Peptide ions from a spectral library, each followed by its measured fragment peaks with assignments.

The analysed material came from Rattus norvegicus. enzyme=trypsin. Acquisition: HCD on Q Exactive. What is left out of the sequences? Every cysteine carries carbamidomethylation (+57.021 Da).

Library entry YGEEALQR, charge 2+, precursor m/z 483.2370
141.102 [3]
143.118 [13]
147.044 [6]
147.113 [10]
148.075 [13]
155.081 [4]
156.077 [3]
158.092 [5] "y1-NH3"
159.076 [5] "GE-CO internal"
171.113 [4]
173.128 [9]
174.055 [4]
175.119 [32] "y1"
183.113 [11]
187.071 [13] "GE internal"
193.097 [23] "a2"
201.123 [7]
202.050 [5]
212.644 [4]
221.092 [44] "b2"
226.082 [3]
231.098 [3]
237.123 [25]
241.081 [4]
249.097 [5]
251.150 [8]
262.139 [5]
265.118 [7]
267.108 [3]
286.151 [9] "y2-NH3"
290.150 [6]
300.807 [4]
303.177 [17] "y2"
312.166 [5]
316.113 [5] "GEE internal"
322.139 [4] "a3"
337.186 [5]
346.183 [9]
350.133 [11] "b3"
387.149 [4] "GEEA internal"
399.236 [3] "y3-NH3"
416.261 [21] "y3"
421.231 [4]
445.253 [10]
461.164 [3] "b4-H2O"
470.270 [4] "y4-NH3"
487.298 [46] "y4"
558.337 [3]
598.333 [5] "y5-H2O"
601.354 [3]
604.285 [16]
616.341 [45] "y5"
647.395 [3]
666.346 [3]
700.430 [4]
703.354 [15]
721.398 [4]
727.371 [6] "y6-H2O"
737.333 [5]
745.381 [34] "y6"
784.388 [7] "y7-H2O"
795.383 [6]
802.404 [100] "y7"
812.398 [3]
Confidence: 99%

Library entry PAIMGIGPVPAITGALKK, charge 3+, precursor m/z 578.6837
141.102 [33] "a2"
143.118 [16] "GI-CO internal"
147.113 [18] "y1"
155.082 [19] "GP internal"
159.091 [5]
169.097 [66] "b2"
169.133 [29] "PV-CO internal"
171.113 [12] "GI internal"
175.120 [13]
185.164 [8]
186.124 [5]
189.069 [4] "MG internal"
197.129 [7] "PV internal"
199.180 [9]
201.123 [5]
202.082 [10]
213.160 [5]
226.155 [18]
228.135 [9] "GIG internal"
230.077 [18]
230.114 [6] "TGA internal"
237.124 [15]
242.150 [8] "GAL internal"
242.186 [6] "LK internal"
248.161 [6]
254.152 [5] "GPV internal"
254.185 [4] "a3"
275.208 [7] "y2"
282.180 [33] "b3"
286.150 [6]
300.791 [6]
302.152 [6] "IMG internal"
377.143 [13]
442.246 [5] "a5"
449.789 [14] "y9^2"
470.244 [27] "b5"
511.286 [14] "PAITGA internal"
516.349 [11] "y5"
527.269 [10]
555.330 [5] "a6"
562.293 [6]
583.329 [13] "b6"
589.330 [7]
612.358 [18] "a7"
617.398 [24] "y6"
622.341 [11] "b7-H2O"
624.368 [11]
640.346 [51] "b7"
666.355 [30]
668.372 [4]
686.380 [11]
730.482 [23] "y7"
752.467 [6]
770.468 [5]
779.438 [14]
801.519 [19] "y8"
808.481 [5]
836.469 [12] "b9"
864.387 [4]
898.570 [100] "y9"
926.508 [6]
927.513 [7]
1094.669 [6]
1151.708 [5] "y12"
Confidence: 99%